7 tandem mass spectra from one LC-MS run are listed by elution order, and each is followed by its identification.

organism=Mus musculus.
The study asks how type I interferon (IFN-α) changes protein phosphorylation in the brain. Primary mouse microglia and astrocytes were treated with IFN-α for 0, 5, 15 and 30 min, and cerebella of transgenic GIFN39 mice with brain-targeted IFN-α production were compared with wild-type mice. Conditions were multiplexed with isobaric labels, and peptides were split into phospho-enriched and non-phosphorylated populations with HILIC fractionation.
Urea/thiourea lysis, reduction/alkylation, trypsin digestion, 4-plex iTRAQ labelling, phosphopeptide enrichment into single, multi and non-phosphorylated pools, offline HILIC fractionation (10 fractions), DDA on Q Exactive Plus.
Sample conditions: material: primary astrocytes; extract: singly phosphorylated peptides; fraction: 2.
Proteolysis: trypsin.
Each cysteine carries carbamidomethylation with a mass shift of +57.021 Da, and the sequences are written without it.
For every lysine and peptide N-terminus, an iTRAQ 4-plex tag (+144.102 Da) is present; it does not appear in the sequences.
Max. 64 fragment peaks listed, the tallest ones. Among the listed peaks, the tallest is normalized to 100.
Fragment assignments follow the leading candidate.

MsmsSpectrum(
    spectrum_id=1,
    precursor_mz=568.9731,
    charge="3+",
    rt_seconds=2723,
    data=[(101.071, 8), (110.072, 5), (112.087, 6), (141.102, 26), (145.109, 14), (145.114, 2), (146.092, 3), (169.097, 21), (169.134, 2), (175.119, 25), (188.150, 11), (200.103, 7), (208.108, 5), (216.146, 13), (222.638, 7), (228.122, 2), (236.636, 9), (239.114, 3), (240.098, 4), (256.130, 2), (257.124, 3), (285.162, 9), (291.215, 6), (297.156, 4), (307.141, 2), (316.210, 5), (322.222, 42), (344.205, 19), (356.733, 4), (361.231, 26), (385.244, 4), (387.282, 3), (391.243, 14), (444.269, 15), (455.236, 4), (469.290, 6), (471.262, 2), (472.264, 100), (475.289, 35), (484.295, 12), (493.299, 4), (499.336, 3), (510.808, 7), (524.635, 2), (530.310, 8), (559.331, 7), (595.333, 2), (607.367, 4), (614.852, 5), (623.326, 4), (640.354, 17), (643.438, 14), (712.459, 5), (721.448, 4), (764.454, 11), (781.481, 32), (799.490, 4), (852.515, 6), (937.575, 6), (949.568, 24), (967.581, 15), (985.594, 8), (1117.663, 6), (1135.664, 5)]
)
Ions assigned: 175.119 y(1) +R; 643.438 y(4) +PVK; 322.222 y(4)(2+); 216.146 b(1) +A; 344.205 b(2) +Q; 472.264 b(3) +Q; 640.354 b(5) +PA; 712.459 y(5)-H3PO4; 356.733 y(5)-H3PO4(2+); 799.490 y(6)-H3PO4; 967.581 y(8)-H3PO4; 484.295 y(8)-H3PO4(2+); 1135.664 y(10)-H3PO4; 455.236 b(3)-NH3; 623.326 b(5)-NH3; 188.150 a(1); 316.210 a(2); 444.269 a(3); 141.102 int. PA-CO; 169.097 int. PA; 256.130 int. PAS; 257.124 int. QQ; 297.156 int. QPA; 101.071 imm(Q); 112.087 imm(R-NH3); 145.109 tag ion
Top hit: AQQPAPASS[Phospho]PVKR (prob. 99%)
Mods: phosphorylation on S9 | Molecular formula: C65[13C]6H122N21[15N]2O23P | Precursor mass error: +0.7 ppm | Organism: Mus musculus | Residues whose order the peaks leave open: P4-A5, P6-S9, P10-K12

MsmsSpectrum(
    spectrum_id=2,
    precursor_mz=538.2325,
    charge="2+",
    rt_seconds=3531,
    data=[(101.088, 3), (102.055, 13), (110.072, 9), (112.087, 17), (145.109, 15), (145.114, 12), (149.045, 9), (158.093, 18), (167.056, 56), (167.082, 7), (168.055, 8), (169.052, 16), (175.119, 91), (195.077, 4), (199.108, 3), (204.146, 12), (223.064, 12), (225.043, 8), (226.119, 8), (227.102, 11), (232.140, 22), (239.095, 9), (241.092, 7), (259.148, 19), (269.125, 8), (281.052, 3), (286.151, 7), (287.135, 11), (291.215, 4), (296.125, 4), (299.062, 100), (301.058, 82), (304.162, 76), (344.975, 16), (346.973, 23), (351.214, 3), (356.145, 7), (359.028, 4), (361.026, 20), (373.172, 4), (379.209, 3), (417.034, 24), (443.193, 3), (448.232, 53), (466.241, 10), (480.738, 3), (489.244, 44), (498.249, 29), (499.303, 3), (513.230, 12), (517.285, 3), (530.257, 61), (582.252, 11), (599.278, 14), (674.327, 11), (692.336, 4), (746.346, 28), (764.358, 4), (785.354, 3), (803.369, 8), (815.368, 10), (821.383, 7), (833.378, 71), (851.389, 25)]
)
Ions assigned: 175.119 y(1) +R; 304.162 y(2) +E; 530.257 y(4) +PE; 232.140 b(1) +S; 379.209 b(2) +F; 158.093 y(1)-NH3; 286.151 y(2)-H2O; 287.135 y(2)-NH3; 513.230 y(4)-NH3; 599.278 y(5)-H3PO4; 746.346 y(6)-H3PO4; 448.232 b(3)-H3PO4; 674.327 b(5)-H3PO4; 803.369 b(6)-H3PO4; 204.146 a(1); 351.214 a(2); 489.244 prec-H3PO4(2+); 356.145 int. PEE; 102.055 imm(E); 112.087 imm(R-NH3); 145.109 tag ion
Top hit: SFS[Phospho]PEER (prob. 99%)
Mods: phosphorylation on S3 | Molecular formula: C40[13C]3H67N11[15N]O18P | Precursor mass error: -0.0 ppm | Organism: Mus musculus | Residues whose order the peaks leave open: P4-E5

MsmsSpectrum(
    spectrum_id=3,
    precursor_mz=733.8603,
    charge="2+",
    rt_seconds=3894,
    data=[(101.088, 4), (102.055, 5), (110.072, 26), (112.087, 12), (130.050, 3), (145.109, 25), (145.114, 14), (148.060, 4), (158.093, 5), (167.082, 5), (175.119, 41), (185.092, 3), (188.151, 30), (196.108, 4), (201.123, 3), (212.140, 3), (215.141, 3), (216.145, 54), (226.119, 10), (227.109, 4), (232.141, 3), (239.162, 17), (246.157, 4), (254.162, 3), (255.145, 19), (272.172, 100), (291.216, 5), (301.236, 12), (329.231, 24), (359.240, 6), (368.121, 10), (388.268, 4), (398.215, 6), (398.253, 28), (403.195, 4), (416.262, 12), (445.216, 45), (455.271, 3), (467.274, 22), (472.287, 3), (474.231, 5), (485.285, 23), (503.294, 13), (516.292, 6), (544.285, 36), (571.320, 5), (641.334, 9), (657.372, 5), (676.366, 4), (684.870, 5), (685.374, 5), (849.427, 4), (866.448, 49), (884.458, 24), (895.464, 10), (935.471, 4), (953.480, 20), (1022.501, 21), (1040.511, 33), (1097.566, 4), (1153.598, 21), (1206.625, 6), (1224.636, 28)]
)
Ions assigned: 175.119 y(1) +R; 272.172 y(2) +P; 216.145 b(1) +A; 329.231 b(2) +L; 416.262 b(3) +S; 503.294 b(4) +S; 158.093 y(1)-NH3; 254.162 y(2)-H2O; 255.145 y(2)-NH3; 398.215 y(4)-H3PO4; 641.334 y(7)-H3PO4; 866.448 y(9)-H3PO4; 953.480 y(10)-H3PO4; 1040.511 y(11)-H3PO4; 1153.598 y(12)-H3PO4; 398.253 b(3)-H2O; 485.285 b(4)-H2O; 1097.566 b(11)-H3PO4; 188.151 a(1); 301.236 a(2); 388.268 a(3); 684.870 prec-H3PO4(2+); 167.082 int. SP-H2O; 185.092 int. SP; 201.123 int. LS; 226.119 int. PQ; 112.087 imm(R-NH3); 145.109 tag ion; 685.374 prec-H3PO4(2+) M+1
Top hit: ALSSPQSGVGS[Phospho]PR (prob. 95%)
Mods: phosphorylation on S11 | Molecular formula: C55[13C]3H100N18[15N]O23P | Precursor mass error: +0.8 ppm | Organism: Mus musculus | Residues whose order the peaks leave open: P5-S11

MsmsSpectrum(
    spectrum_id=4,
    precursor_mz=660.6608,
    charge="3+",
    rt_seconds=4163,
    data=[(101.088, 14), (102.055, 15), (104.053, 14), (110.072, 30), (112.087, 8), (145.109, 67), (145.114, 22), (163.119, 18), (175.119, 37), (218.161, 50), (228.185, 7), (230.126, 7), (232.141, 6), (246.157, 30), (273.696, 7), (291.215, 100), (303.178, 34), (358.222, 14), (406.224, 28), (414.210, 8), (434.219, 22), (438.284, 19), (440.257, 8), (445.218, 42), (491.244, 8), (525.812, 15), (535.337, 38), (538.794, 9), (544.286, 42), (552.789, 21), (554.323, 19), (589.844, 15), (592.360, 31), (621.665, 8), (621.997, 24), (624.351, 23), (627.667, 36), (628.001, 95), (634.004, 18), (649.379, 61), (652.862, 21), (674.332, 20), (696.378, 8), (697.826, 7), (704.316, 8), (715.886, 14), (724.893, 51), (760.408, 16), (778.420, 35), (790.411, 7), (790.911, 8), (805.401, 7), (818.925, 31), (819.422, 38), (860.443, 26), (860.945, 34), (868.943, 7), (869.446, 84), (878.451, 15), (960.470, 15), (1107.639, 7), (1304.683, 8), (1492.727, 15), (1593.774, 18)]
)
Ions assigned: 291.215 y(1) +K; 438.284 y(2) +F; 535.337 y(3) +P; 592.360 y(4) +G; 649.379 y(5) +G; 778.420 y(6) +E; 525.812 y(7)(2+) +K; 1107.639 y(8) +G; 554.323 y(8)(2+); 589.844 y(9)(2+) +A; 246.157 b(1) +T; 303.178 b(2) +G; 434.219 b(3) +M; 491.244 b(4) +G; 760.408 y(6)-H2O; 624.351 y(10)-H3PO4(2+); 652.862 y(11)-H3PO4(2+); 696.378 y(12)-H3PO4(2+); 724.893 y(13)-H3PO4(2+); 790.411 y(14)-H3PO4(2+); 818.925 y(15)-H3PO4(2+); 704.316 b(7)-H3PO4; 552.789 b(10)-H3PO4(2+); 674.332 b(13)-H3PO4(2+); 218.161 a(1); 406.224 a(3); 628.001 prec-H3PO4(3+); 102.055 imm(E); 104.053 imm(M); 145.109 tag ion; 790.911 y(14)-H3PO4(2+) M+1; 819.422 y(15)-H3PO4(2+) M+1
Top hit: TGMGSGS[Phospho]AGKEGGPFK (prob. 85%) or TGMGS[Phospho]GSAGKEGGPFK (prob. 10%)
The peaks do not settle the modification site.
Mods: phosphorylation on S7 | Molecular formula: C73[13C]9H135N21[15N]3O28PS | Precursor mass error: +2.9 ppm | Organism: Mus musculus | Residues whose order the peaks leave open: S5-S7

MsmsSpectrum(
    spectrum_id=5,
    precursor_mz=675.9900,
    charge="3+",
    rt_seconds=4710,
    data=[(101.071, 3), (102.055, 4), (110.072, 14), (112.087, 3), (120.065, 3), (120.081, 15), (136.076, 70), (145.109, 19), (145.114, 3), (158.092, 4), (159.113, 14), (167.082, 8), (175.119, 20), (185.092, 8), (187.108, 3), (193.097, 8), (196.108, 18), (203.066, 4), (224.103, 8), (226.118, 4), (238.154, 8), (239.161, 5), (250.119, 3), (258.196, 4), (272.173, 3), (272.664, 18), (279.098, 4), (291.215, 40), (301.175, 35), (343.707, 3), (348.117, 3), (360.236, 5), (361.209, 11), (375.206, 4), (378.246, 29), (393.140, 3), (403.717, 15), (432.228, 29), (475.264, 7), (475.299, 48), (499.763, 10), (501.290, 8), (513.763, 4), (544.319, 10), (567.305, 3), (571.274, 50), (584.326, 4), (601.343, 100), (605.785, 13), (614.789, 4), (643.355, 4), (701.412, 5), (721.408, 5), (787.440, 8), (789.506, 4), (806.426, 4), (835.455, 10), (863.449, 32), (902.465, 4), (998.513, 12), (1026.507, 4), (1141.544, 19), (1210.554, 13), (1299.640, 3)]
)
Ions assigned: 291.215 y(1) +K; 378.246 y(2) +S; 475.299 y(3) +P; 238.154 y(3)(2+); 501.290 b(3) +RAE; 375.206 b(5)(2+) +TF; 806.426 b(6) +G; 403.717 b(6)(2+); 863.449 b(7) +G; 432.228 b(7)(2+); 1026.507 b(8) +Y; 513.763 b(8)(2+); 1141.544 b(9) +D; 571.274 b(9)(2+); 614.789 b(10)(2+) +S; 360.236 y(2)-H2O; 544.319 y(4)-H3PO4; 272.664 y(4)-H3PO4(2+); 601.343 y(5)-H3PO4; 301.175 y(5)-H3PO4(2+); 787.440 y(7)-H3PO4; 902.465 y(8)-H3PO4; 584.326 b(4)-H2O; 1210.554 b(10)-H2O; 605.785 b(10)-H2O(2+); 835.455 a(7); 998.513 a(8); 159.113 int. SV-CO; 167.082 int. PS-H2O; 185.092 int. PS; 187.108 int. SV; 203.066 int. DS; 279.098 int. YD; 393.140 int. GGYD; 102.055 imm(E); 112.087 imm(R-NH3); 120.081 imm(F); 136.076 imm(Y); 145.109 tag ion
Top hit: RAETFGGYDSVGS[Phospho]PSK (prob. 99%)
Mods: phosphorylation on S13 | Molecular formula: C79[13C]6H133N22[15N]2O31P | Precursor mass error: +1.7 ppm | Organism: Mus musculus | Residues whose order the peaks leave open: R1-E3, T4-F5, V11-S13

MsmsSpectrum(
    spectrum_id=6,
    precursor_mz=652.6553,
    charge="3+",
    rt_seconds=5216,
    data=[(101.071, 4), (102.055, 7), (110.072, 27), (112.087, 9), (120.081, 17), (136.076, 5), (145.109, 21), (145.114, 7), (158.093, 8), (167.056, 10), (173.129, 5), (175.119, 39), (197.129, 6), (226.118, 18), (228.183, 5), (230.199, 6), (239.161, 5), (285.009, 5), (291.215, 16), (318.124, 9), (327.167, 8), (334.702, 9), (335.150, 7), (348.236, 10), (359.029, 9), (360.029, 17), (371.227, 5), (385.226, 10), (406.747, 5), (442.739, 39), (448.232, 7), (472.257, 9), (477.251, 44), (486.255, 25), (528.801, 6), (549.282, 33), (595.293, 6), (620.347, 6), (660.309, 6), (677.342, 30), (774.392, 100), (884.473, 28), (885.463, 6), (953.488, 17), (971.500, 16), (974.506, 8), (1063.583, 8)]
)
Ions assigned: 175.119 y(1) +R; 335.150 y(2) +C; 448.232 y(3) +I; 549.282 y(4) +T; 677.342 y(5) +Q; 774.392 y(6) +P; 974.506 y(8) +SL; 158.093 y(1)-NH3; 318.124 y(2)-NH3; 660.309 y(5)-NH3; 334.702 b(5)-H3PO4(2+); 385.226 b(6)-H3PO4(2+); 884.473 b(7)-H3PO4; 442.739 b(7)-H3PO4(2+); 971.500 b(8)-H3PO4; 486.255 b(8)-H3PO4(2+); 230.199 a(1); 226.118 int. PQ; 327.167 int. PQT; 101.071 imm(Q); 112.087 imm(R-NH3); 145.109 tag ion
Top hit: LRGQS[Phospho]TDSLPQTICR (prob. 85%) or LRGQST[Phospho]DSLPQTICR (prob. 10%)
The peaks do not settle the modification site.
Mods: phosphorylation on S5 | Molecular formula: C74[13C]3H135N25[15N]O29PS | Precursor mass error: +1.2 ppm | Organism: Mus musculus | Residues whose order the peaks leave open: L1-D7, S8-L9

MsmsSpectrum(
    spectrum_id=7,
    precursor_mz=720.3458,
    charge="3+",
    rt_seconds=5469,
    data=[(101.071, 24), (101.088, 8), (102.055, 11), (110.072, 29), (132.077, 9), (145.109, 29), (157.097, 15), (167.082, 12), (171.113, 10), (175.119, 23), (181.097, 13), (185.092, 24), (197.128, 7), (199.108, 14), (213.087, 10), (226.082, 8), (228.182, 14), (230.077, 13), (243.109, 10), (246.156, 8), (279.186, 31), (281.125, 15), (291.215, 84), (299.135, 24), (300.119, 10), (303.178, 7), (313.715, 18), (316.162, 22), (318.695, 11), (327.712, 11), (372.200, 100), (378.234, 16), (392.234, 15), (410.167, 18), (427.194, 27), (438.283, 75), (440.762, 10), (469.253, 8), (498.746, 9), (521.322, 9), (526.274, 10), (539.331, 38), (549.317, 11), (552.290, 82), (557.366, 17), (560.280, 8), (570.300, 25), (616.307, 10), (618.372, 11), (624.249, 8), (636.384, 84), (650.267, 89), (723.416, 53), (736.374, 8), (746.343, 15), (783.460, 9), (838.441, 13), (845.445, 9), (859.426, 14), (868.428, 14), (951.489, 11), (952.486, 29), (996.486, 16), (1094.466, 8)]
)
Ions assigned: 291.215 y(1) +K; 438.283 y(2) +F; 539.331 y(3) +T; 636.384 y(4) +P; 318.695 y(4)(2+); 723.416 y(5) +S; 838.441 y(6) +D; 952.486 y(7) +N; 246.156 b(1) +T; 303.178 b(2) +G; 1094.466 b(9); 521.322 y(3)-H2O; 618.372 y(4)-H2O; 372.200 b(3)-H3PO4; 469.253 b(4)-H3PO4; 570.300 b(5)-H3PO4; 650.267 b(5)-H2O; 868.428 b(8)-H3PO4; 996.486 b(9)-H3PO4; 157.097 int. PS-CO; 167.082 int. PS-H2O; 171.113 int. PT-CO; 181.097 int. PT-H2O; 185.092 int. PS; 199.108 int. PT; 230.077 int. ND; 243.109 int. NQ; 281.125 int. PSN-H2O; 299.135 int. PSN; 300.119 int. DSP; 427.194 int. PSNQ; 101.071 imm(Q); 145.109 tag ion
Top hit: TGS[Phospho]PTPSNQLNDSPTFK (prob. 98%)
Mods: phosphorylation on S3 | Molecular formula: C84[13C]6H144N23[15N]2O34P | Precursor mass error: -1.5 ppm | Organism: Mus musculus | Residues whose order the peaks leave open: S3-Q9